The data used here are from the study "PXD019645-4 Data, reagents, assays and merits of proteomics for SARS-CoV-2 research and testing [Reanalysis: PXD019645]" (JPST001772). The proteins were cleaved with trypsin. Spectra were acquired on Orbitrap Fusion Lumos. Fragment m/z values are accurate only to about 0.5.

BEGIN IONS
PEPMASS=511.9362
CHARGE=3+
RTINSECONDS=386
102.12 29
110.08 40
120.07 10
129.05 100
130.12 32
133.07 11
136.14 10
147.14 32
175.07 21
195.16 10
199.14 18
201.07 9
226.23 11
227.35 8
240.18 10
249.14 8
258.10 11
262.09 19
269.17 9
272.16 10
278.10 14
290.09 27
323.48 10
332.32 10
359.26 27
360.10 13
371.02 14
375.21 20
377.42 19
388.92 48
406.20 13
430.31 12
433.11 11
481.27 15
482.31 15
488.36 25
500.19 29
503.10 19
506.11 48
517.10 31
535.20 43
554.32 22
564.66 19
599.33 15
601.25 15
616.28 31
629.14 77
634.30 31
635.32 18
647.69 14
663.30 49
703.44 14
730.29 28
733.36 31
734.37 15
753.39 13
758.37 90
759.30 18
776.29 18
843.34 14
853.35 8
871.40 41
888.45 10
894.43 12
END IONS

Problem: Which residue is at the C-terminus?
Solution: Lysine [K].

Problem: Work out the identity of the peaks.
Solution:
| m/z | ion |
|---|---|
| 147.14 | y(1) |
| 278.10 | y(2) |
| 406.20 | y(3) |
| 535.20 | y(4) |
| 663.30 | y(5) |
| 332.32 | y(5)++ |
| 388.92 | y(6)++ |
| 758.37 | b(6) |
| 871.40 | b(7) |
| 564.66 | b(9)++ |
| 129.05 | y(1)-H2O |
| 888.45 | y(7)-NH3 |
| 258.10 | a(2) |
| 601.25 | a(5) |
| 500.19 | b(4) or b(8)++ |
| 629.14 | b(10)++ or b(5) |
| 506.11 | p-H2O+++ |
| 759.30 | b(6) M+1 |

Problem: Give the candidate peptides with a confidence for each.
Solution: ERLTEELKEQMK - high

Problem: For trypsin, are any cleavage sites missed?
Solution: 2, namely after R2 and K8.

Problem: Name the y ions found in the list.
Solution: y1, y2, y3, y4, y5 and y6.

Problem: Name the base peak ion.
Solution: m/z 129.05 is assigned as y(1)-H2O, that is, the last residue (K), charge 1+ after loss of water.